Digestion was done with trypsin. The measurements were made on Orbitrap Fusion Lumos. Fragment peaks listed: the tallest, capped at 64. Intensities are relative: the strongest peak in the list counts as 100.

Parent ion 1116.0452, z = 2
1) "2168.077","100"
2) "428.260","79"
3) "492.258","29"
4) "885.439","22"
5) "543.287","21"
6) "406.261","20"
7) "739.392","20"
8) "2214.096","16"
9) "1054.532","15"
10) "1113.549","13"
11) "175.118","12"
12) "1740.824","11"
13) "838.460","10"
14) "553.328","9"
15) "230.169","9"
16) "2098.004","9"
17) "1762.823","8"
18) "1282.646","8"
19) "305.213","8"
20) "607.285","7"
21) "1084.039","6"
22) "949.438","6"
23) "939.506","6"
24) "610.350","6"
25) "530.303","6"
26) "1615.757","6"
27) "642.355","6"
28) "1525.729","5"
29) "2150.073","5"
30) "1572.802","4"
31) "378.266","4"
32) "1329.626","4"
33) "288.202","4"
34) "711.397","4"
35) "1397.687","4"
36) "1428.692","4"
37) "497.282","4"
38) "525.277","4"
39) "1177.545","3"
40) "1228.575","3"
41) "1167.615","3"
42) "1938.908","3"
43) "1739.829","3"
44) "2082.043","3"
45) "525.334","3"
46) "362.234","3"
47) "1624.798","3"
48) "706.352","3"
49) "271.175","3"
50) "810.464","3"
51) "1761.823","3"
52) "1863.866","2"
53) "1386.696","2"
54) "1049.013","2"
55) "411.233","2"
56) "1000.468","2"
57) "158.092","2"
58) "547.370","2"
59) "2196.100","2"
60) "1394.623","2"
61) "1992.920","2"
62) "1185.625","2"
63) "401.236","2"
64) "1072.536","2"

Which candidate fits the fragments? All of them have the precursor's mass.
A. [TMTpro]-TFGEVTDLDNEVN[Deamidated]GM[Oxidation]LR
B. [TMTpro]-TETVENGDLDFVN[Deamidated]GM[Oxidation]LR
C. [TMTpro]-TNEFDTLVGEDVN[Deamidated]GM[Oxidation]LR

It is A, [TMTpro]-TFGEVTDLDNEVN[Deamidated]GM[Oxidation]LR. The b and y ion matches total 19 for A, 9 for B and 9 for C.

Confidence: confident
Annotation:
158.09  y1-NH3+
175.12  y1+
271.18  y2-NH3+
288.20  y2+
305.21  cleaved tag
378.27  a1+
406.26  b1+
428.26  y4-CH4SO+
492.26  y4+
525.33  a2+
543.29  y5-CH4SO+
553.33  b2+
607.29  y5+
610.35  b3+
642.36  y6-CH4SO+
706.35  y6+
711.40  a4+
739.39  b4+
810.46  a5+
838.46  b5+
885.44  y8-CH4SO+
939.51  b6+
949.44  y8+
1000.47  y9-CH4SO+
1054.53  b7+
1084.04  prec-CH4SO++
1113.55  y10-CH4SO+
1167.62  b8+
1177.55  y10+
1228.58  y11-CH4SO+
1282.65  b9+
1329.63  y12-CH4SO+
1428.69  y13-CH4SO+
1525.73  b11+
1624.80  b12+
1739.83  b13+
1761.82  y16-CH4SO+